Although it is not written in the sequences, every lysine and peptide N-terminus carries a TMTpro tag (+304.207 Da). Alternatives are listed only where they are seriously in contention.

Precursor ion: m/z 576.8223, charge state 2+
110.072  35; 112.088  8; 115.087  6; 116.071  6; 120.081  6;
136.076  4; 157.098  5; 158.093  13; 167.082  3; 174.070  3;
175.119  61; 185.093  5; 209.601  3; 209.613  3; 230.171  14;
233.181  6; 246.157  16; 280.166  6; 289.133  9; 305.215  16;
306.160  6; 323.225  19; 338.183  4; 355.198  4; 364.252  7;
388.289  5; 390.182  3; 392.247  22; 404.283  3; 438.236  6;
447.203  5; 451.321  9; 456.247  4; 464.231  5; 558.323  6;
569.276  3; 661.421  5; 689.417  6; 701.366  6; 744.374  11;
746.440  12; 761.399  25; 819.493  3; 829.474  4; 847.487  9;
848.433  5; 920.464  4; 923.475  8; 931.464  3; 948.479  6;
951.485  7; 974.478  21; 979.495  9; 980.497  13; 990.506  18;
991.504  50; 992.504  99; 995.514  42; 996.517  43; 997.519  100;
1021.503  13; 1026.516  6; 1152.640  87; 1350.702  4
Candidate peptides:
- SPSLGTMR (confidence 98%)
Modified residues: only the fixed ones | Molecular formula: C42[13C]7H86N12[15N]2O15S | Mass error: +0.6 ppm | Intensity explained: 35% | Backbone bonds with an ion: 5 of 7 | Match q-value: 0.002 | Protein's organism: Homo sapiens | Observed mass: 1151.630 Da | Residues whose order the peaks leave open: P2-L4
Matched peaks: 112.088 imm(R-NH3); 158.093 y1-NH3; 175.119 y1; 289.133 y2-NH3; 305.215 cleaved tag; 306.160 y2; 355.198 int PSLG; 364.252 a1; 390.182 y3-NH3; 392.247 b1; 447.203 y4-NH3; 456.247 int PSLGT; 464.231 y4; 558.323 b3-H2O; 661.421 a4; 689.417 b4; 744.374 y7-NH3; 746.440 b5; 761.399 y7; 819.493 a6; 829.474 b6-H2O; 847.487 b6; 1152.640 precursor

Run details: The biological source of the sample is Homo sapiens. Peptides were generated by digestion with trypsin. Instrument for these spectra: Q Exactive HF-X. Fragment peaks have been charge-reduced to 1+ wherever their charge could be determined.